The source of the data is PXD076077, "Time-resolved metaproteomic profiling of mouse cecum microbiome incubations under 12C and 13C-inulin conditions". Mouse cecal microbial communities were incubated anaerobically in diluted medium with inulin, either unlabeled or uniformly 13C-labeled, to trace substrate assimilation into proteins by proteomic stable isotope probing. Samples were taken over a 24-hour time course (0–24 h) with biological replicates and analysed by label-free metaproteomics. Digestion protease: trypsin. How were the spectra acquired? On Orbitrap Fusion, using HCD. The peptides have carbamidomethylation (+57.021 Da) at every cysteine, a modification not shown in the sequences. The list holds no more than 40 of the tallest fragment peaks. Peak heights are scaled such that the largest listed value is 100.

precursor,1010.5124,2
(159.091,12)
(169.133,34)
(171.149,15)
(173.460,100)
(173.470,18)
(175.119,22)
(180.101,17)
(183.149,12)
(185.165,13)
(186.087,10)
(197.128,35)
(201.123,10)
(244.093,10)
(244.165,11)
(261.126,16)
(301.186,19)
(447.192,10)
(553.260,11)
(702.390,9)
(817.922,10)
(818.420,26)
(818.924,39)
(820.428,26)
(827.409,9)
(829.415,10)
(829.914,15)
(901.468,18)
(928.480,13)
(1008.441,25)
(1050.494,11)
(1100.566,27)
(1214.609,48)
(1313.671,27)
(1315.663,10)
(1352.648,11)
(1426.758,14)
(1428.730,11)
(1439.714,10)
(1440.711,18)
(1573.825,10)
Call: LM[Oxidation]GEFLVNAQGEDVVAGVR, highly likely, 90%
Modified residues: oxidation on M2; Precursor error: +0.4 ppm; Backbone bonds with an ion: 8 of 18; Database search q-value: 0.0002; Neutral mass: 2019.010 Da
Fragment matches:
- y1, 175.119
- y9, 901.468
- y11, 1100.566
- y12, 1214.609
- y13, 1313.671
- y14, 1426.758
- y15, 1573.825
- b2, 261.126
- b4, 447.192
- b2-CH4SO, 197.128